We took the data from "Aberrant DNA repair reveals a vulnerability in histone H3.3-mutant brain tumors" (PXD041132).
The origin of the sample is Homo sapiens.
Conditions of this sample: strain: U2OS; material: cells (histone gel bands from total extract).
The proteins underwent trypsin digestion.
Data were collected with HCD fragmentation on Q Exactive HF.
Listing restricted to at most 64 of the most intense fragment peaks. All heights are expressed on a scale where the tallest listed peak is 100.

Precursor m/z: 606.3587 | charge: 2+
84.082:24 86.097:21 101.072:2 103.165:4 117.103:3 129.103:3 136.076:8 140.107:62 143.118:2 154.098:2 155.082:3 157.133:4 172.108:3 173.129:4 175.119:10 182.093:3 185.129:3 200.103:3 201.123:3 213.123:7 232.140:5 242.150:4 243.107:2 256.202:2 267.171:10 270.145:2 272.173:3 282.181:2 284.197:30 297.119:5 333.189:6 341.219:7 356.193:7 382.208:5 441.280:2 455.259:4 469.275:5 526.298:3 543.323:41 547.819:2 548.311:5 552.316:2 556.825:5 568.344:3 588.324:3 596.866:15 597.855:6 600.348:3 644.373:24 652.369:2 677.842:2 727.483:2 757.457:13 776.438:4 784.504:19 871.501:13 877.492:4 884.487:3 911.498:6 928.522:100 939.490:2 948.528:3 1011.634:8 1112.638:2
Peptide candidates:
#1 VK[+56.0262]GNLTPLTGR, highly likely, 90%
Molecular formula: C53H94N16O16; Calculated mass: 1210.7034 Da; Matched intensity: 58%; Cleavages seen: 9 of 10; Species: Homo sapiens; Observed mass: 1210.703 Da
Assigned peaks:
84.082 24 none
86.097 21 imm. L/I
101.072 2 none
103.165 4 none
117.103 3 none
129.103 3 none
136.076 8 none
140.107 62 none
143.118 2 none
154.098 2 none
155.082 3 none
157.133 4 none
172.108 3 none
173.129 4 none
175.119 10 y(1)
182.093 3 none
185.129 3 none
200.103 3 none
201.123 3 none
213.123 7 none
232.140 5 y(2)
242.150 4 int(K[+56.0262]G)
243.107 2 none
256.202 2 a(2)
267.171 10 b(2)-NH3
270.145 2 none
272.173 3 none
282.181 2 none
284.197 30 b(2)
297.119 5 none
333.189 6 y(3)
341.219 7 b(3)
356.193 7 int(K[+56.0262]GN)
382.208 5 none
441.280 2 none
455.259 4 b(4)
469.275 5 int(K[+56.0262]GNL)
526.298 3 y(5)-NH3
543.323 41 y(5)
547.819 2 y(10)-H2O²⁺
548.311 5 y(10)-NH3²⁺
552.316 2 none
556.825 5 y(10)²⁺
568.344 3 b(5)
588.324 3 none
596.866 15 none
597.855 6 none
600.348 3 none
644.373 24 y(6)
652.369 2 b(6)-NH3
677.842 2 none
727.483 2 none
757.457 13 y(7)
776.438 4 none
784.504 19 none
871.501 13 y(8)
877.492 4 none
884.487 3 none
911.498 6 y(9)-NH3
928.522 100 y(9)
939.490 2 none
948.528 3 none
1011.634 8 none
1112.638 2 y(10)